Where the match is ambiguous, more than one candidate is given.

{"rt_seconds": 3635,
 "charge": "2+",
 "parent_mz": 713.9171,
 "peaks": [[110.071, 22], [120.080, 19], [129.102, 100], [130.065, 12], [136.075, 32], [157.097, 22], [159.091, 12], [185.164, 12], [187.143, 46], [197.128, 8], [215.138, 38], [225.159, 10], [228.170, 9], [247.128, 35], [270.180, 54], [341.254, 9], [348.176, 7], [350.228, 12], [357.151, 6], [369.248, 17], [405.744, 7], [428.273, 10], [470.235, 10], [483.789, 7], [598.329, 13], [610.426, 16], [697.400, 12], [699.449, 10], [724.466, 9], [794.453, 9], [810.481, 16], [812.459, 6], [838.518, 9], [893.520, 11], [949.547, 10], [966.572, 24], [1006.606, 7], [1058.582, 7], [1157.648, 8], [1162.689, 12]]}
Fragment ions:
247.128: y2 +LD
348.176: y3 +T
1058.582: y9
1157.648: y10 +V
157.097: b2 +GV
270.180: b3 +I
369.248: b4 +V
610.426: b6 +KI
724.466: b7 +N
838.518: b8 +N
966.572: b9 +Q
483.789: b9++
949.547: b9-NH3
1162.689: b11-H2O
129.102: a2
341.254: a4
187.143: internal-LT-CO
197.128: internal-LT-H2O
215.138: internal-LT
228.170: internal-VK
357.151: internal-NNQ
470.235: internal-INNQ
Top candidate: GVIVKINNQLTLD, probability 99%
Chemical formula: C63H111N17O20
Matched intensity: 67%
Bonds covered: 9 of 12
From protein: Apolipoprotein B-100 (APOB, P04114)
Protein positions: 2872-2884
Species: Homo sapiens

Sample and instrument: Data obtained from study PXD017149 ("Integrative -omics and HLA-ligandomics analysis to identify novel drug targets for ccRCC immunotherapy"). Derived from Homo sapiens. HLA ligandomics of clear cell renal cell carcinoma tumors, paired non-tumor kidney tissue and benign tissues was used to find tumor-exclusive HLA-presented peptides. These were intersected with ccRCC-enriched pathway genes from transcriptomics to propose immunotherapy targets. Sample details: material: tumor tissue; clinical group: clear cell renal cell carcinoma; extract: HLA class II peptides (Tü39 and L243 immunoprecipitation). Digestion enzyme: none used. Instrument: LTQ Orbitrap; fragmentation: HCD.